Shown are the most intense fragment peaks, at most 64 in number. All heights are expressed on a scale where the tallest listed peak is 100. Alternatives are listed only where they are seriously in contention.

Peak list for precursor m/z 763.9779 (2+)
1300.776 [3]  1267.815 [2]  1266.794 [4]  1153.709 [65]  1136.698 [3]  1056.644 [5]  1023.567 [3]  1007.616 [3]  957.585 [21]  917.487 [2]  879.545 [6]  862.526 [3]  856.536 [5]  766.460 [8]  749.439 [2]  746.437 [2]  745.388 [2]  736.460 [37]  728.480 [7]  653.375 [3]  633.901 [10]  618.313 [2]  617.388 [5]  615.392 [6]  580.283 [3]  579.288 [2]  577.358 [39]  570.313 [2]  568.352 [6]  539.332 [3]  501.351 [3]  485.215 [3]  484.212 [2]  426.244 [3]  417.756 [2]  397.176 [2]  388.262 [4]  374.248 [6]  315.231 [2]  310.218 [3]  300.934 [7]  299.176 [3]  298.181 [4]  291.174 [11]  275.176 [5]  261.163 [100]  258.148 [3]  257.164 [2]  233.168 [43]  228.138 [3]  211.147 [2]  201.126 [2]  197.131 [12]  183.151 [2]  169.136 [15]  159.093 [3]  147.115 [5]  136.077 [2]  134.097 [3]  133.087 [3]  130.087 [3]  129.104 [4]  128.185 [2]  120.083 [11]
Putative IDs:
1) IFIPVTQLNLIQK | 98%
Theoretical neutral mass: 1525.9232 Da | Precursor mass error: +11.8 ppm | Cleavages seen: 10 of 12 | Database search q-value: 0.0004 | Stretches of unproven order: I1-F2, P4-V5
Assignments: 147.12: y1, 275.18: y2, 388.26: y3, 501.35: y4, 615.39: y5, 728.48: y6, 856.54: y7, 957.59: y8, 1153.71: y10, 577.36: y10^2+, 1266.79: y11, 633.90: y11^2+, 261.16: b2, 374.25: b3, 129.10: y1-H2O, 130.09: y1-NH3, 257.16: y2-H2O, 258.15: y2-NH3, 568.35: y10-H2O^2+, 233.17: a2, 169.14: internal PV-CO, 183.15: internal IP-CO, 197.13: internal PV, 201.13: internal VT, 211.15: internal IP, 228.14: internal LN, 298.18: internal PVT, 310.22: internal IPV, 426.24: internal PVTQ, 120.08: immonium F

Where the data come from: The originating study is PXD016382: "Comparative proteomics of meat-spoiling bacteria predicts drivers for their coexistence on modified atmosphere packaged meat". Proteolytic enzyme: trypsin. Data were collected with HCD fragmentation on Q Exactive HF-X.